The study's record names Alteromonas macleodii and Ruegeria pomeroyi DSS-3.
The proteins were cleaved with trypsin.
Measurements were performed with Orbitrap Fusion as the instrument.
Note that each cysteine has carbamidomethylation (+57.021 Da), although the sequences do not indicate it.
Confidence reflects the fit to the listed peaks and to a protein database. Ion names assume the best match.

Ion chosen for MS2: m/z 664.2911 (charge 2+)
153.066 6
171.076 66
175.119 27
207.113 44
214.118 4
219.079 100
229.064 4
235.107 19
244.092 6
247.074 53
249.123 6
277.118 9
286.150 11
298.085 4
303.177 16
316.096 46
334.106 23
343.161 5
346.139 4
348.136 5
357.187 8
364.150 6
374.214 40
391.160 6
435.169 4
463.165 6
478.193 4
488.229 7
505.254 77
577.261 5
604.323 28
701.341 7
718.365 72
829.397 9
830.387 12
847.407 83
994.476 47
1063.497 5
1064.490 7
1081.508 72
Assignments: y1 at 175.12 | int SF-28 at 207.11 | int NV at 214.12 | a2 at 219.08 | b2-18 at 229.06 | int SF at 235.11 | int EN at 244.09 | b2 at 247.07 | int FE-28 at 249.12 | int FE at 277.12 | y2-17 at 286.15 | y2 at 303.18 | b3-18 at 316.10 | b3 at 334.11 | int ENV at 343.16 | int SFE-18 at 346.14 | y3-17 at 357.19 | int SFE at 364.15 | y3 at 374.21 | int FEN at 391.16 | b4-18 at 463.17 | int SFEN at 478.19 | y4-17 at 488.23 | y4 at 505.25 | y5 at 604.32 | y6-17 at 701.34 | y6 at 718.37 | y7-18 at 829.40 | y7-17 at 830.39 | y7 at 847.41 | y8 at 994.48 | y9-18 at 1063.50 | y9-17 at 1064.49 | y9 at 1081.51
Possible sequences: {"DMSFENVMAQR": "99%"}
Molecular formula: C54H86N16O19S2 | Calculated monoisotopic mass: 1326.5697 Da | Share of listed intensity explained: 91% | Taxon: Ruegeria pomeroyi | Neutral mass: 1326.568 Da | Residues the ladder does not order: D1-M2